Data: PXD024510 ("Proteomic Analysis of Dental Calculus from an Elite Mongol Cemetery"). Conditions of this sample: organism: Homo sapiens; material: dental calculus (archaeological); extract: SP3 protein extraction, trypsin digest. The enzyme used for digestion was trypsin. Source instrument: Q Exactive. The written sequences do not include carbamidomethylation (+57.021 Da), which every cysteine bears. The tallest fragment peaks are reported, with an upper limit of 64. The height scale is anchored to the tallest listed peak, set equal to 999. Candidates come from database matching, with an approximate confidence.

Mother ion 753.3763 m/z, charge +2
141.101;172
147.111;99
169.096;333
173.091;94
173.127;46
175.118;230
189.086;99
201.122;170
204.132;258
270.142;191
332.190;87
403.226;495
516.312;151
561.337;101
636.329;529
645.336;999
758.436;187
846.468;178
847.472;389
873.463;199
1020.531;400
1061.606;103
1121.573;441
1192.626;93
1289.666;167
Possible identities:
#1 DTPATFDELIAQGK	near certain, 99%
Modified residues: none; Precursor error: -1.9 ppm; Bond coverage: 11 of 13; Residues the ladder does not order: D1-T2, E8-L9
Annotated peaks: 645.336 (y12^2+) | 636.329 (y12-H2O^2+) | 403.226 (y4) | 1121.573 (y10) | 1020.531 (y9) | 169.096 (int. PA) | 204.132 (y2) | 873.463 (y8) | 270.142 (int. TPA) | 758.436 (y7) | 141.101 (int. PA-CO) | 1289.666 (y12) | 516.312 (y5) | 189.086 (a2) | 147.111 (y1) | 173.091 (int. AT) | 1192.626 (y11) | 332.190 (y3)